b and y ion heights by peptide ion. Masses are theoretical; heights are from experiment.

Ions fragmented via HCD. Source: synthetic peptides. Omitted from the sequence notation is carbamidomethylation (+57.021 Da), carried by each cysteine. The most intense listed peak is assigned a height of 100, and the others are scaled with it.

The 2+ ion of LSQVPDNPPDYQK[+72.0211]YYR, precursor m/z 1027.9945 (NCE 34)
<pre>
175.119, 17 y1
201.123, 5 b2
329.182, 42 b3
338.182, 8 y2
428.250, 10 b4
501.246, 8 y3
602.785, 9 y8(2+)
651.312, 43 y9(2+)
701.362, 10 y4
814.373, 3 y12(2+)
829.420, 7 y5
992.484, 43 y6
1107.510, 9 y7
1204.563, 40 y8
1301.616, 100 y9
1415.659, 39 y10
1530.686, 7 y11
1627.739, 90 y12
</pre>

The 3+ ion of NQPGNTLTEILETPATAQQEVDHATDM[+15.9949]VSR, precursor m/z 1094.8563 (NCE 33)
<pre>
175.119, 30 y1
243.109, 56 b2
262.151, 10 y2
340.162, 7 b3
466.716, 6 y8(2+)
508.255, 35 y4
612.274, 8 b6
623.282, 7 y5
724.329, 22 y6
795.367, 32 y7
852.386, 15 y15(2+)
932.425, 43 y8
936.431, 100 y17(2+)
955.448, 27 b9
986.955, 49 y18(2+)
1047.452, 33 y9
1051.476, 27 y19(2+)
1068.532, 36 b10
1108.018, 28 y20(2+)
1146.521, 22 y10
1164.560, 20 y21(2+)
1229.082, 7 y22(2+)
1275.563, 24 y11
1279.606, 30 y23(2+)
1280.120, 39 b24(2+)
1403.622, 16 y12
1520.730, 19 y28(2+)
1531.681, 10 y13
1602.718, 13 y14
1871.855, 27 y17
1972.903, 8 y18
</pre>

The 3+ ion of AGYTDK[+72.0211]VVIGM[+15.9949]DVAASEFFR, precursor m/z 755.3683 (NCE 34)
<pre>
129.066, 1 b2
175.119, 15 y1
292.129, 4 b3
322.187, 5 y2
393.177, 2 b4
469.256, 13 y3
508.204, 4 b5
598.298, 7 y4
685.330, 28 y5
708.320, 10 b6
719.350, 1 b13(2+)
756.367, 92 y6
790.387, 2 b15(2+)
807.388, 20 b7
827.405, 100 y7
906.457, 19 b8
926.473, 15 y8
1019.541, 5 b9
1041.500, 18 y9
1076.562, 2 b10
1188.535, 1 y10
1245.557, 6 y11
1338.625, 2 b12
</pre>

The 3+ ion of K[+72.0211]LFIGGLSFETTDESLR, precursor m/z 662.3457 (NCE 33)
<pre>
175.119, 62 y1
314.207, 36 b2
375.235, 30 y3
461.276, 51 b3
504.278, 41 y4
574.360, 17 b4
619.305, 49 y5
631.381, 10 b5
688.403, 34 b6
720.352, 66 y6
821.400, 100 y7
849.417, 9 b15(2+)
888.519, 15 b8
950.443, 63 y8
1097.511, 16 y9
1184.543, 14 y10
</pre>

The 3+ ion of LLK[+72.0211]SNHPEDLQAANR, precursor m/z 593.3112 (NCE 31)
<pre>
175.119, 100 y1
227.175, 19 b2
289.162, 7 y2
360.199, 5 y3
383.216, 1 b6(2+)
427.292, 4 b3
431.236, 15 y4
507.254, 19 y9(2+)
553.777, 4 b9(2+)
559.295, 16 y5
575.784, 6 y10(2+)
672.379, 8 y6
676.321, 30 y12(2+)
709.867, 1 b12(2+)
776.379, 43 y13(2+)
787.406, 7 y7
832.921, 14 y14(2+)
916.448, 4 y8
991.521, 1 b8
1013.501, 34 y9
1264.603, 2 y11
</pre>

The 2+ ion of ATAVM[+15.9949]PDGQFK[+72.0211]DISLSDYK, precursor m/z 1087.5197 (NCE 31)
<pre>
147.113, 84 y1
173.092, 51 b2
244.129, 99 b3
310.176, 49 y2
343.198, 100 b4
425.203, 43 y3
490.233, 51 b5
512.235, 12 y4
625.319, 4 y5
712.351, 36 y6
825.435, 9 y7
831.906, 11 b15(2+)
875.422, 5 b16(2+)
932.935, 10 b17(2+)
940.462, 2 y8
965.959, 6 y16(2+)
1001.477, 30 y17(2+)
1052.001, 41 y18(2+)
1140.578, 15 y9
1234.577, 4 b11
1415.705, 9 y11
1462.688, 9 b13
1472.727, 28 y12
1684.807, 38 y14
</pre>

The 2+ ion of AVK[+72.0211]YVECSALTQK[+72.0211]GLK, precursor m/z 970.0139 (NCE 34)
<pre>
147.113, 7 y1
171.113, 7 b2
260.197, 2 y2
317.218, 14 y3
371.229, 100 b3
517.334, 28 y4
534.292, 18 b4
633.361, 6 b5
645.393, 17 y5
746.441, 35 y6
762.403, 2 b6
859.525, 23 y7
930.562, 18 y8
1017.594, 27 y9
</pre>